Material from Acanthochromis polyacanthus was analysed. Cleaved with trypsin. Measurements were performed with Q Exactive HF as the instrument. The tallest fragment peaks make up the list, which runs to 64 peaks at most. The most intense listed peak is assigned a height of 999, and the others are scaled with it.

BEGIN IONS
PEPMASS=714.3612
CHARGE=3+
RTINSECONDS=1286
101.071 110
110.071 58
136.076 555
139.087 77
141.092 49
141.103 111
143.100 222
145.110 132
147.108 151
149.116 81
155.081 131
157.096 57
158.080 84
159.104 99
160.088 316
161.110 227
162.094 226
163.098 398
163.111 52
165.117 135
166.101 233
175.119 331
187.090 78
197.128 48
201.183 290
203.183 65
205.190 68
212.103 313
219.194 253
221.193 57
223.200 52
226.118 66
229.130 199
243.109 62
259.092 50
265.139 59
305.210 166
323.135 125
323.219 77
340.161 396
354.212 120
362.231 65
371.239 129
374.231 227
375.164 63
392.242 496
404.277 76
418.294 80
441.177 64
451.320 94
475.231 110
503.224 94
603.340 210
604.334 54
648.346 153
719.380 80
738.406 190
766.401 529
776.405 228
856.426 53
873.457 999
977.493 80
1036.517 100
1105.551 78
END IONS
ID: (+304.21)-SPGGYPNQYPGAGGYPVR
How sure: near certain, 99%
Molecular formula: C90[13C]7H141N26[15N]O28
Protein's organism: Acanthochromis polyacanthus
Fragment annotation:
immonium Q 101.071
immonium Y 136.076
y_1 175.119
int(PGG) 212.103
int(PGA) 226.118
int(GAGG) 243.109
tag ion 305.210
int(PNQ) 340.161
y_3-NH3 354.212
y_3 371.239
int(YPN) 375.164
b_1 392.242
int(YPNQ) 503.224
b_4 603.340
y_6 648.346
y_7 719.380
a_5 738.406
b_5 766.401
y_8 776.405
y_9-NH3 856.426
y_9 873.457
b_7 977.493
y_10 1036.517
b_8 1105.551